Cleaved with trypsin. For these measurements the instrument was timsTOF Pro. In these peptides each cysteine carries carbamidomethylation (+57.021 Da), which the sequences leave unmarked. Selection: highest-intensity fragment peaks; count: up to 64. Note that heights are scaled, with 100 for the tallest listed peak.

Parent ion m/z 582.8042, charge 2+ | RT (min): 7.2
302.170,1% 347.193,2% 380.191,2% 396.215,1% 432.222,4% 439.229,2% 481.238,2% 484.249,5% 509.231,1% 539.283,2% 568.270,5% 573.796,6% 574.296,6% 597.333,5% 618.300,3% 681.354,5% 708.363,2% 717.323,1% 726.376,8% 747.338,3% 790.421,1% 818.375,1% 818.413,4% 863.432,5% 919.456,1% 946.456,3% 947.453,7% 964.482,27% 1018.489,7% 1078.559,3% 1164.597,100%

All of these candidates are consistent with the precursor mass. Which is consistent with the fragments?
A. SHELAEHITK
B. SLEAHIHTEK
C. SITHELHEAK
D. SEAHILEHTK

C
Compare the matched b and y ions: 2 for A, 3 for B, 15 for C and 2 for D.

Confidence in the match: 0.99
Fragment assignments:
p 1164.597
y8 964.482
y6 726.376
b8 947.453
b9 1018.489
p-H2O 2+ iso1 574.296
p-H2O 2+ 573.796
y5 597.333
y7 863.432
b6 681.354
y4 484.249
b5 568.270
y7 2+ 432.222
b7 818.413
y9 2+ 539.283
y3 347.193
y6-H2O 708.363
internal ITHE 481.238
b4 439.229
internal HEL 380.191
b3 302.170
internal ELHE 509.231
a7 790.421
a8 919.456